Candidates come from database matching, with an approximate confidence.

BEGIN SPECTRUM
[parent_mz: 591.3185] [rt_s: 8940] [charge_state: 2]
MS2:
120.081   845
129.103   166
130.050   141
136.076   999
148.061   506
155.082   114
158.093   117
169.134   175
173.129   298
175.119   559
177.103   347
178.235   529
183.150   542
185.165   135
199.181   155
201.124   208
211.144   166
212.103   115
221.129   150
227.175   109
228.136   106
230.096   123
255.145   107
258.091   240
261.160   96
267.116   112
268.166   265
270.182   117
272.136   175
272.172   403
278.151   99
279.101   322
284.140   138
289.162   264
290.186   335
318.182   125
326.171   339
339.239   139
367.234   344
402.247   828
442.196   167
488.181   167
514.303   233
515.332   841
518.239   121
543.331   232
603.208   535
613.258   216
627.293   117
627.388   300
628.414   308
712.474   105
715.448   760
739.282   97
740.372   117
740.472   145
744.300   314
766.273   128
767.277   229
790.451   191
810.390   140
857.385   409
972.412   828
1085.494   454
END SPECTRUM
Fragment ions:
148.06  y1 +E
279.10  y2 +M
211.14  b2 +LP
268.17  b3 +G
627.39  b6 +LVF
740.47  b7 +L
130.05  y1-H2O
183.15  a2
712.47  a7
270.18  GLV internal
367.23  PGLV internal
514.30  PGLVF internal
120.08  Imm-F
136.08  Imm-Y
Interpretation: LPGLVFLYME
Match confidence: 85%
Also possible: nothing close
Modified residues: none; Elemental formula: C58H88N10O14S; Mass error: +1.9 ppm; Intensity explained: 28%; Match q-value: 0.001; Source protein: Prolargin (PRELP, P51888); Protein positions: 149-158; Neutral mass: 1180.622 Da; Termini: one end was not made by the enzyme; Stretches of unproven order: L1-P2, L4-F6

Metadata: The sample comes from Homo sapiens. Sample conditions: material: nucleus pulposus; treatment: ex vivo explant culture with heavy arginine and lysine in hypoxia (1% oxygen); time: 7 days; medium: arginine- and lysine-free alpha-MEM with 10% dialysed FBS, Arg6 and Lys4. Protein digestion was performed with trypsin. Instrument and fragmentation method: Orbitrap Fusion Lumos, HCD.